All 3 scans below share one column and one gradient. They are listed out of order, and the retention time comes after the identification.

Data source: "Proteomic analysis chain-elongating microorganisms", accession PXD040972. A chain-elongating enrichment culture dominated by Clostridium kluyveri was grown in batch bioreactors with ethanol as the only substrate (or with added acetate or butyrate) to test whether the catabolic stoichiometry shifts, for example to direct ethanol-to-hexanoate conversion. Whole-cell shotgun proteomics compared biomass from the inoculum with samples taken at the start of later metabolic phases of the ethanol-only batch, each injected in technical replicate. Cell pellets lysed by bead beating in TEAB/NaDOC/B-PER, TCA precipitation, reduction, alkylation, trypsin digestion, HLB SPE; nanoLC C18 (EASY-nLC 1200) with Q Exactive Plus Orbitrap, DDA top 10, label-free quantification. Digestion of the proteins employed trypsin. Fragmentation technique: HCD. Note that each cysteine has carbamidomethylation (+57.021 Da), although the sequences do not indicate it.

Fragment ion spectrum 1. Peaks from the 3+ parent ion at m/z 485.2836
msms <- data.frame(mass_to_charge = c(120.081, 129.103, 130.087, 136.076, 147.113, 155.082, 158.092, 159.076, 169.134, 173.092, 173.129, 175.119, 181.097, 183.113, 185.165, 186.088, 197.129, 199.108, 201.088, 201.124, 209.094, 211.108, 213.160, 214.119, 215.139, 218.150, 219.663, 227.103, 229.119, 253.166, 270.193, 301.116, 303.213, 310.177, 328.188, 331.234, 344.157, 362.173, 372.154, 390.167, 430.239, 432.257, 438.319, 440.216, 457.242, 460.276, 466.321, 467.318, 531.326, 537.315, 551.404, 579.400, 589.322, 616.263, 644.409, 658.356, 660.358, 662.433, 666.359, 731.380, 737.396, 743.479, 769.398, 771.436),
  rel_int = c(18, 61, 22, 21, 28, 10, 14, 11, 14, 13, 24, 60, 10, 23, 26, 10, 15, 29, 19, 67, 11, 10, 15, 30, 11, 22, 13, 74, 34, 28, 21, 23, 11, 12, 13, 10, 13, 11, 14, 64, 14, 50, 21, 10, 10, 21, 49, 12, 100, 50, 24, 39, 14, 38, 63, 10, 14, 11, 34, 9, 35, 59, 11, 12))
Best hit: IRPVLTNAEELAK, very high, 99%
Marked peaks:
y1-H2O 129.103
y1-NH3 130.087
y1 147.113
b3-H2O 2+ 175.119
y2-NH3 201.124
y2 218.150
b2-NH3 253.166
b2 270.193
y3 331.234
y4 460.276
a5 551.404
b5 579.400
y5 589.322
y6 660.358
b6-H2O 662.433
RT (min): 54.4

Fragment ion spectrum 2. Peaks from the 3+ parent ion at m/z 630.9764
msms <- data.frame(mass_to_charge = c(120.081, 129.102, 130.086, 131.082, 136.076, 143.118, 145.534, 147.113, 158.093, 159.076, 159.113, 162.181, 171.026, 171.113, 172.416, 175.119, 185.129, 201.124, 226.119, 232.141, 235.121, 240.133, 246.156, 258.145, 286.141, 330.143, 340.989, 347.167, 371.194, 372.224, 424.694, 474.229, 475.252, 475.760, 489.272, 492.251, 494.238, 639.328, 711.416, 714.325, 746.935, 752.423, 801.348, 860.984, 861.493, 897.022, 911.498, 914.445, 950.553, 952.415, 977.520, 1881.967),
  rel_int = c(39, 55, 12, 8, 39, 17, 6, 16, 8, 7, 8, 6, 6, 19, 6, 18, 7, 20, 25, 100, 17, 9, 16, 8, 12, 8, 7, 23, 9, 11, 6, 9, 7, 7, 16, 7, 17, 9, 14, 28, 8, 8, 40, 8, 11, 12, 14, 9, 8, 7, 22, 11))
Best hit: KETDKFDILSGYFN(+0.98)GR, very high, 99%
Marked peaks:
imm F 120.081
imm Y 136.076
y1-NH3 158.093
y1 175.119
int LS 201.124
y2 232.141
b2-H2O 240.133
b2 258.145
y3-NH3 330.143
y3 347.167
int FDIL 489.272
y4 494.238
y6 714.325
y7 801.348
y8 914.445
RT (min): 95.0

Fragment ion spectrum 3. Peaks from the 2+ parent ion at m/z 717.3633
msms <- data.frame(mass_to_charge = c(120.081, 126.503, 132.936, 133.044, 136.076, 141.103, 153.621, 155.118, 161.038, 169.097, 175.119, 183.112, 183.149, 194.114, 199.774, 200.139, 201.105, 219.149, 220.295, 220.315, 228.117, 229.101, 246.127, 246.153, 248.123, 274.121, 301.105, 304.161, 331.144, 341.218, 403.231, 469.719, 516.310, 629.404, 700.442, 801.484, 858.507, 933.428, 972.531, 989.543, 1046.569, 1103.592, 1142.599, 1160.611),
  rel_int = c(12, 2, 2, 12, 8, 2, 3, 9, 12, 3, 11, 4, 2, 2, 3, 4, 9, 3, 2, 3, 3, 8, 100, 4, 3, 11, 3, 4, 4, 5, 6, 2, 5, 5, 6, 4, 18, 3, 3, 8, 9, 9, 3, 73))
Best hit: CIGGGMGTALIVER, very high, 99%
Marked peaks:
a1 133.044
y1 175.119
a2 246.127
b2 274.121
y2 304.161
b3 331.144
y3 403.231
y4 516.310
y5 629.404
y6 700.442
y7 801.484
y8 858.507
y9 989.543
y10 1046.569
y11 1103.592
y12-H2O 1142.599
y12 1160.611
RT (min): 78.3